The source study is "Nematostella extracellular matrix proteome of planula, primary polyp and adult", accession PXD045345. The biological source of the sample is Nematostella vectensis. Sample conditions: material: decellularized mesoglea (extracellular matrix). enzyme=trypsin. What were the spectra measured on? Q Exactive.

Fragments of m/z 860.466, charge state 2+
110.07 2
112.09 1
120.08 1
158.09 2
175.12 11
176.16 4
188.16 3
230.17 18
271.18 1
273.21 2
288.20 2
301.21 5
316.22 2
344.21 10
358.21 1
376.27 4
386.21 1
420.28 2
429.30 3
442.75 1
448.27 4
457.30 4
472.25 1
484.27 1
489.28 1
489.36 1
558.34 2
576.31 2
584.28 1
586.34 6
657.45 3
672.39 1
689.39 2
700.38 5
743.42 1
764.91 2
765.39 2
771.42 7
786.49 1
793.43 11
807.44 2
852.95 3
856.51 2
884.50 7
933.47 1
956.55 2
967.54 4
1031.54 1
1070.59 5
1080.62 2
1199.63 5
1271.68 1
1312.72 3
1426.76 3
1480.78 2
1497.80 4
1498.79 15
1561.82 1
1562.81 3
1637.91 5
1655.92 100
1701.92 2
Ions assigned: 175.12 y1 +R, 288.20 y2 +L, 489.28 y4 +NS, 576.31 y5 +S, 689.39 y6 +L, 344.21 b1 +(tmt)-N, 457.30 b2 +L, 586.34 b3 +E, 700.38 b4 +N, 771.42 b5 +A, 884.50 b6 +L, 1031.54 b7 +M(ox), 158.09 y1-17, 271.18 y2-17, 358.21 y3-17, 472.25 y4-17, 956.55 y9-64, 1070.59 y10-64, 1199.63 y11-64, 1312.72 y12-64, 967.54 b7-64, 1080.62 b8-64, 316.22 a1, 429.30 a2, 558.34 a3, 672.39 a4, 743.42 a5, 856.51 a6, 112.09 R-17 immonium, 230.17 tag ion
Sequences that fit: {"(tmt)-NLENALM(ox)LSNSLR": "confident"}
Theoretical neutral mass: 1718.9188 Da | Explained intensity: 37% | Bond coverage: 11 of 12 | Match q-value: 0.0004 | Protein: Aldehyde dehydrogenase domain-containing protein (NEMVEDRAFT_v1g179476, A7RLS5) | Observed mass: 1718.917 Da